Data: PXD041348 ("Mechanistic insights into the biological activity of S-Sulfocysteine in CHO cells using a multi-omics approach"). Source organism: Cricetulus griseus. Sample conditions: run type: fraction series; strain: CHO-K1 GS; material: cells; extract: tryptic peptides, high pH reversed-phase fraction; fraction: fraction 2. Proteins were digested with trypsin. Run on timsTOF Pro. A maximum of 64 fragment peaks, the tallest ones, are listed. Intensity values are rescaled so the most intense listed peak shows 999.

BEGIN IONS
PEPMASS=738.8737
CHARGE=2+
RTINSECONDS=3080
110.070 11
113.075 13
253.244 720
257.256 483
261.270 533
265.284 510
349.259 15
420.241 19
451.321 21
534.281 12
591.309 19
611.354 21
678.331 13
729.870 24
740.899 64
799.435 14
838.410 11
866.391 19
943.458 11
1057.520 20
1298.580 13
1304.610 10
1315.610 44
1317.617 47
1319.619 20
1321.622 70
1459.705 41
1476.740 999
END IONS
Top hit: (tmtpro)-DNGSGMC(cam)K(tmtpro) (fairly confident)
Modifications: a TMTpro tag on the N-terminus, carbamidomethylation on C7 and a TMTpro tag on K8
Monoisotopic mass: 1475.7358 Da
Precursor error: -2.0 ppm
Matched intensity: 31%
Bond coverage: 6 of 7
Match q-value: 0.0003
Measured neutral mass: 1475.733 Da
Fragment annotation: y1 451.321 | y2 611.354 | y6 943.458 | y7 1057.520 | b1 420.241 | b2 534.281 | b3 591.309 | b4 678.331 | b6 866.391 | a6 838.410 | precursor-H2O^2+ 729.870 | precursor 1476.740